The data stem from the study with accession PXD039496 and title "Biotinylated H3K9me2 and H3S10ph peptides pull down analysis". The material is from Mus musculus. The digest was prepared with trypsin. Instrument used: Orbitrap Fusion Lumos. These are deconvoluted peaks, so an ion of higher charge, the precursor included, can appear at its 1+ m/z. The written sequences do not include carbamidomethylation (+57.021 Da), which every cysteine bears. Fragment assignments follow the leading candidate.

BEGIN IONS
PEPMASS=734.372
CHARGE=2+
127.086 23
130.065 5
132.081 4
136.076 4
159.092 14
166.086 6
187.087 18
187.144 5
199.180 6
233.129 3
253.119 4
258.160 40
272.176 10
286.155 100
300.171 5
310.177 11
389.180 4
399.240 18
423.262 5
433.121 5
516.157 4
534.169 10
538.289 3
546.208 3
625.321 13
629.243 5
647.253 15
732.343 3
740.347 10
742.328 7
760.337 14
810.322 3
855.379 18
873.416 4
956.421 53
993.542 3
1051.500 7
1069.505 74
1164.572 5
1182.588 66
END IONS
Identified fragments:
310.18 y2
423.26 y3
538.29 y4
625.32 y5
740.35 y6
855.38 y7
956.42 y8
1069.51 y9
1182.59 y10
286.16 b2
399.24 b3
1051.50 y9-H2O
1164.57 y10-H2O
258.16 a2
272.18 int. WI-CO
300.17 int. WI
433.12 int. DDSD
136.08 immonium Y
159.09 immonium W
Possible sequences:
#1 VWILTDDSDIYK (0.99)
PTMs: none
Molecular formula: C68H102N14O22
Monoisotopic mass: 1466.7293 Da
Share of listed intensity explained: 76%
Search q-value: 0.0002
Taxon: Mus musculus